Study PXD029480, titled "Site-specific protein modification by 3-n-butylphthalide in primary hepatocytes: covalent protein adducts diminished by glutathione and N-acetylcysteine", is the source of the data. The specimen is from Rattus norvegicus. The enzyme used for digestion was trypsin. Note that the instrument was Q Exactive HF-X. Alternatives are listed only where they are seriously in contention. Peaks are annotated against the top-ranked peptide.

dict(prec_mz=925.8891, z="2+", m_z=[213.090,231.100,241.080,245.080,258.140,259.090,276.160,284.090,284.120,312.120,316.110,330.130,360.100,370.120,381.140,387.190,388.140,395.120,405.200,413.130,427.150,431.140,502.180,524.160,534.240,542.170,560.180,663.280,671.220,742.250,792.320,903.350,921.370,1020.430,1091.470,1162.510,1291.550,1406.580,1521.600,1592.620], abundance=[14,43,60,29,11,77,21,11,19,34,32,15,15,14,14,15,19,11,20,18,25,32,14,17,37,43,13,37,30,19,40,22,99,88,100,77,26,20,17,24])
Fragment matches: 231.100 a2 | 241.080 b2-H2O | 258.140 y2-H2O | 259.090 b2 | 276.160 y2 | 370.120 b3-H2O | 387.190 y3-H2O | 388.140 b3 | 405.200 y3 | 431.140 internal GDEE | 534.240 y4 | 663.280 y5 | 792.320 y6 | 903.350 y7-H2O | 921.370 y7
Proposed sequence: EEEKNKGDEEEEEEK (prob. 90%)
Modifications: none
Error: -3.5 ppm
Taxon: Rattus norvegicus
Precursor neutral mass: 1849.764 Da
Residues whose order the peaks leave open: K4-D8, E14-K15